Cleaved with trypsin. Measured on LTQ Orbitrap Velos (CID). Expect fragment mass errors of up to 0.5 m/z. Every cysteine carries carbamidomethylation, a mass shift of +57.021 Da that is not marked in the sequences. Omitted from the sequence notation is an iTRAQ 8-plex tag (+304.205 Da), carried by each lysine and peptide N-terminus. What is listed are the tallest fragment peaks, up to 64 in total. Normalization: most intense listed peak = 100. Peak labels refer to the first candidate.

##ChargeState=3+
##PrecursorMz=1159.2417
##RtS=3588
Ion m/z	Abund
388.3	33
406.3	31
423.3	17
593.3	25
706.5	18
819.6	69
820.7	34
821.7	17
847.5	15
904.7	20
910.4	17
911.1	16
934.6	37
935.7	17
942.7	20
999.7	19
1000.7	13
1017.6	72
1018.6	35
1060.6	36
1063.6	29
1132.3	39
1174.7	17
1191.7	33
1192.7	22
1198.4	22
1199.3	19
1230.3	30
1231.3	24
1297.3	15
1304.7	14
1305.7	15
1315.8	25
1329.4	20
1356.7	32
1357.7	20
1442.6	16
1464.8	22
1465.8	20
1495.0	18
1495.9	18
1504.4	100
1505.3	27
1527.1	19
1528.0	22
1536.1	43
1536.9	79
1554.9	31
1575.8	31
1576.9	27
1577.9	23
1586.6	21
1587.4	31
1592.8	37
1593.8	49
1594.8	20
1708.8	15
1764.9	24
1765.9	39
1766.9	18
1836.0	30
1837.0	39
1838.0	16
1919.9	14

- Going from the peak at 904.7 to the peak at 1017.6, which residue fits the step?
  The gap amounts to 112.9; the matching residue is leucine or isoleucine (L/I) at residue mass 113.1.

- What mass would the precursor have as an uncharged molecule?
  3474.703 Da, calculated as (m/z − 1.00728) × 3.

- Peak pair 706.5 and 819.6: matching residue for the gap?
  Peak-to-peak difference 113.1; matches leucine or isoleucine (L/I), residue mass 113.1.

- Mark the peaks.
  423.3,y3+
593.3,y5+
706.5,y6+
819.6,y7+
934.6,y8+
1063.6,y9+
1191.7,y10+
1304.7,y11+
1464.8,y12+
1592.8,y13+
1764.9,y15+
1836.0,y16+
1060.6,y18++
1230.3,y21++
1536.1,y27++
406.3,b1+
847.5,b5+
904.7,b6+
1017.6,b7+
1356.7,b10+
942.7,b15++
1329.4,b21++
1442.6,b23++
1174.7,y10-NH3+
820.7,y7+ M+1
935.7,y8+ M+1
1018.6,b7+ M+1
1192.7,y10+ M+1
1357.7,b10+ M+1
1465.8,y12+ M+1
1837.0,y16+ M+1

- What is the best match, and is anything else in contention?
  1. TPSQEGLPLEHM[Oxidation]AGDQCIQEDLLGLTFR (high, 99%)

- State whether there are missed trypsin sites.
  Missed sites: 0.